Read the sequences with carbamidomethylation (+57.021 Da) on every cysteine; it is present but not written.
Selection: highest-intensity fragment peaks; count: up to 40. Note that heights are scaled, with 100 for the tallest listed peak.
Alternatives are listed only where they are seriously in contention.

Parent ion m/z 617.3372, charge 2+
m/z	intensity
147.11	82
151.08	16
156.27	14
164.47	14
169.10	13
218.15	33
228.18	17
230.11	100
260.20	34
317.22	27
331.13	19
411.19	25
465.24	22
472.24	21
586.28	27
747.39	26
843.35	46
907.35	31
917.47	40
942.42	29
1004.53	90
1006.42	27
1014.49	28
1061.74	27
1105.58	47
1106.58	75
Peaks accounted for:
147.11: y1+ +K
218.15: y2+ +A
317.22: y3+ +V
747.39: y7+
1004.53: y10+ +SGI
1105.58: y11+ +T
917.47: b9+
Putative peptide: KTSGIDVTDVAK
Reliability: confident, 99%
Precursor mass error: -1.1 ppm
Share of listed intensity explained: 37%
Measured neutral mass: 1232.660 Da

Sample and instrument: Recorded for this sample: organism: Bdellovibrio bacteriovorus; material: cells; extract: whole cell extract; method: Q Exactive, HCD, 120 min gradient. Peptides were produced with trypsin as the protease. Fragmentation mode: HCD.